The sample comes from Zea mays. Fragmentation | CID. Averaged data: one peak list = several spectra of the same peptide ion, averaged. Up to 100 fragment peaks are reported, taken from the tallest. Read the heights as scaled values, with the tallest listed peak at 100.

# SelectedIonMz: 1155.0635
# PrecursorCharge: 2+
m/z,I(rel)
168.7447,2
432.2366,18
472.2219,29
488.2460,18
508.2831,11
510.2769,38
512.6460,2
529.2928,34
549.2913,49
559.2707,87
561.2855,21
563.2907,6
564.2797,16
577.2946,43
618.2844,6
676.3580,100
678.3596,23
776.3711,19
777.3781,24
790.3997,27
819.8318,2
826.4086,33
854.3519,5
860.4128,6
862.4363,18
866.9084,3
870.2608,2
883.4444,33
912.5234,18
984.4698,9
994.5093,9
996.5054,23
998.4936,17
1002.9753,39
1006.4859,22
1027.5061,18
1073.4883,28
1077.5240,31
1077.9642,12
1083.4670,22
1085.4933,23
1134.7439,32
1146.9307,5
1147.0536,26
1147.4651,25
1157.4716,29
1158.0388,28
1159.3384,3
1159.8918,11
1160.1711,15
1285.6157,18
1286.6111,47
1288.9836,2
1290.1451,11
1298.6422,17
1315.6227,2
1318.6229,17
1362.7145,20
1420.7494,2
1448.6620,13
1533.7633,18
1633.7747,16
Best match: SAFLSAVNAYPGFAHGGTEVEGK
Match confidence: high, 90%
Mods: none
Calculated mass: 2308.1124 Da
Matched intensity: 39%
Cleavages seen: 9 of 22
Protein match: Endochitinase A (CHIA, P29022)
Species: Zea mays
Residues the ladder does not order: S1-A6, P11-F13, A14-H15, G16-T18, V20-K23
Ion assignments:
- y4, 432.24
- y5, 561.29
- y8, 776.37
- y10, 984.47
- y13, 1285.62
- y14, 1448.66
- y16, 1633.77
- y17 2+, 866.91
- b6, 577.29
- b7, 676.36
- b8, 790.40
- b15, 1533.76
- b5-H2O, 488.25
- b6-H2O, 559.27
- b10-H2O, 1006.49
- b22-NH3 2+, 1073.49
- a6, 549.29